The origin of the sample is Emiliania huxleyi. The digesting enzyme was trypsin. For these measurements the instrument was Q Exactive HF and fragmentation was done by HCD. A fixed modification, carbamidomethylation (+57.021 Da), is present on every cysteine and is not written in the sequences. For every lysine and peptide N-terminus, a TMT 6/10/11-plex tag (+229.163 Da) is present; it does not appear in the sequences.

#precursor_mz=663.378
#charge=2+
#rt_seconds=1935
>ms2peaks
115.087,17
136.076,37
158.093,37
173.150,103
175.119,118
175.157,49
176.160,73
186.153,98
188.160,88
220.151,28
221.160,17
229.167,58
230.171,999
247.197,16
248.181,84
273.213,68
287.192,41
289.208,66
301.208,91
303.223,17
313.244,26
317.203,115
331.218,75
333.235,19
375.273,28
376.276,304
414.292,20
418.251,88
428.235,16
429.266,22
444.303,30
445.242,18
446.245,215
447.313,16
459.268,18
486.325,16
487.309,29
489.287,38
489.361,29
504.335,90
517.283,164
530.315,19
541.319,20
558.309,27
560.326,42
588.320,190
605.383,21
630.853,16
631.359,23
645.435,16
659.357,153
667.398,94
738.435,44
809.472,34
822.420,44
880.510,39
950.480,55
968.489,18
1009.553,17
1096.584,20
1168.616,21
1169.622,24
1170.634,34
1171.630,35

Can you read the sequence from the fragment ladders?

The neutral mass calculated from the precursor m/z 663.378 and charge 2+ is 1324.741 Da.

With water plus a proton (19.018) as the starting point, the y ladder from the C-terminus reads:
y1 376.276: +357.258 = K(+229.16)
y2 504.335: +128.059 = Q
y3 667.398: +163.063 = Y
y4 738.435: +71.037 = A
y5 809.472: +71.037 = A
y6 880.510: +71.038 = A
y7 1009.553: +129.043 = E
MH+ minus the last y ion: 316.20 = S with the terminal +229.16

b series, read from the N-terminus, starting from a proton (1.007):
b1 317.203: +316.196 = S with the terminal +229.16
b2 446.245: +129.042 = E
b3 517.283: +71.038 = A
b4 588.320: +71.037 = A
b5 659.357: +71.037 = A
b6 822.420: +163.063 = Y
b7 950.480: +128.060 = Q
Taking water and the last b ion from MH+ leaves 357.26 = K(+229.16)

The assignment is SEAAAYQK, and calculation gives its mass as 1324.739 Da.

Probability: 99%
Fragment ions: 136.076 [immonium Y] | 230.171 [intact tag] | 289.208 [a1] | 317.203 [b1] | 376.276 [y1] | 418.251 [a2] | 428.235 [b2-H2O] | 446.245 [b2] | 486.325 [y2-H2O] | 487.309 [y2-NH3] | 489.287 [a3] | 504.335 [y2] | 517.283 [b3] | 560.326 [a4] | 588.320 [b4] | 631.359 [a5] | 659.357 [b5] | 667.398 [y3] | 738.435 [y4] | 809.472 [y5] | 822.420 [b6] | 880.510 [y6] | 950.480 [b7] | 1009.553 [y7]